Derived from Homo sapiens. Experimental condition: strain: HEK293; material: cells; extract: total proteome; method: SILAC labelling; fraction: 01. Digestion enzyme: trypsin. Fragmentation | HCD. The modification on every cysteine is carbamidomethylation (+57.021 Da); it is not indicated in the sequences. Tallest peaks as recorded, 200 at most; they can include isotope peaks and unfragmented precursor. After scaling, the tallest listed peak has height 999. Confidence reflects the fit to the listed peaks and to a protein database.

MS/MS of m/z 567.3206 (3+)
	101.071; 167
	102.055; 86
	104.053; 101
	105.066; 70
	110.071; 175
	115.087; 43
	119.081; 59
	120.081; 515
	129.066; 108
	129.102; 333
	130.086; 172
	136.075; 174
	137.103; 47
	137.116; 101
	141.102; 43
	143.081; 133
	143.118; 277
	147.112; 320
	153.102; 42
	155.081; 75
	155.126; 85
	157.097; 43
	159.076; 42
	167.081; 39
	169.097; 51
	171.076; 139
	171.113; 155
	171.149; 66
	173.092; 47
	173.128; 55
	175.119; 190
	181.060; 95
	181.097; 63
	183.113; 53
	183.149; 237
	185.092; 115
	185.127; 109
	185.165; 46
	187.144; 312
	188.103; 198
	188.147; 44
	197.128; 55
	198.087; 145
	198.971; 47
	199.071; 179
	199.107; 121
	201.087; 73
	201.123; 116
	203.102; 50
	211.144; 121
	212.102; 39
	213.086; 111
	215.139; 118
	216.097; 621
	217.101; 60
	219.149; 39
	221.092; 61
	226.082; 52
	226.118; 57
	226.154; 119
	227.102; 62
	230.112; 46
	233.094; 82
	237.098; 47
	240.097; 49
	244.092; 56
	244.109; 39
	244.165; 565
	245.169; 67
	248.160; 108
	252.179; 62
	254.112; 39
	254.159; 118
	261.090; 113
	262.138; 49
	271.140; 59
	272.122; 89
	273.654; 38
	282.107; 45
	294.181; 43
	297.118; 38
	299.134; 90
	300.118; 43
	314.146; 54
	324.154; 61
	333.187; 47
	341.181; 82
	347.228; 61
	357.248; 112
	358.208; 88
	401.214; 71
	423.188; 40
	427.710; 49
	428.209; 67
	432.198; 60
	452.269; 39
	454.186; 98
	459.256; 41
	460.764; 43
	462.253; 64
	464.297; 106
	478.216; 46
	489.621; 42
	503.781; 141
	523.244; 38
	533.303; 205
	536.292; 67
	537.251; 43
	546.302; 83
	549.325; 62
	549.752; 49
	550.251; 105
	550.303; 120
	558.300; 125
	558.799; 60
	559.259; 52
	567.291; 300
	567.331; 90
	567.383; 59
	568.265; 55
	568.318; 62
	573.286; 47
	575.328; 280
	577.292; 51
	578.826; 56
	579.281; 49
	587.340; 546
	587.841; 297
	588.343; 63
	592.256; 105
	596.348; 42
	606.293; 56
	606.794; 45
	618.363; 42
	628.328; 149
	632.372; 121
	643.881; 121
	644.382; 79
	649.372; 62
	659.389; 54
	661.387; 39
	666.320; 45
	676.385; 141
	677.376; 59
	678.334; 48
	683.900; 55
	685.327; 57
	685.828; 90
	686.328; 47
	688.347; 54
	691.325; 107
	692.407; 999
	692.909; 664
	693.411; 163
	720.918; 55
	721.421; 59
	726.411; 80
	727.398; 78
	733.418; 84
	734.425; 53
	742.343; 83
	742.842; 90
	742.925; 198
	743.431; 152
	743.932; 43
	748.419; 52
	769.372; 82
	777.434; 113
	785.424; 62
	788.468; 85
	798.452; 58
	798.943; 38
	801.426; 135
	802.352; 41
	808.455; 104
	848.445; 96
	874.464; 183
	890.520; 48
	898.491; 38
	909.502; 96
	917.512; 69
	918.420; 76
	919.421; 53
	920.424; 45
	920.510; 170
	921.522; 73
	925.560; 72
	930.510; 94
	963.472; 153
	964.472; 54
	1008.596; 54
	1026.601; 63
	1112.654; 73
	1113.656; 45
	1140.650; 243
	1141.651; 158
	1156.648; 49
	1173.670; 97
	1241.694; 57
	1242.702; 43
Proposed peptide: NTTPLPRPPPGLTNPK, secure
Calculated monoisotopic mass: 1698.9417 Da; Precursor error: -1.0 ppm; Share of listed intensity explained: 34%; Cleavages seen: 10 of 15; Neutral mass: 1698.940 Da
Peak annotations:
  692.407 y13²⁺
  692.909 y13²⁺ M+1
  216.097 b2
  244.165 y2
  587.340 y11²⁺
  129.102 y1-H2O
  147.112 y1
  587.841 y11²⁺ M+1
  188.103 a2
  742.925 y14²⁺
  199.071 b2-NH3
  130.086 y1-NH3
  920.510 y9
  693.411 y13²⁺ M+2
  743.431 y14²⁺ M+1
  198.087 b2-H2O
  643.881 y12²⁺
  226.154 y2-H2O
  464.297 internal PLPR
  1173.670 y11
  299.134 b3-H2O
  358.208 y3
  341.181 y3-NH3
  726.411 y7
  644.382 y12²⁺ M+1
  245.169 y2 M+1
  588.343 y11²⁺ M+2
  217.101 b2 M+1
  1241.694 b12
  578.826 y11-NH3²⁺
  683.900 y13-NH3²⁺
  1156.648 y11-NH3
  300.118 b3-NH3
  1242.702 b12 M+1
  743.932 y14²⁺ M+2
  460.764 y9²⁺
  459.256 y4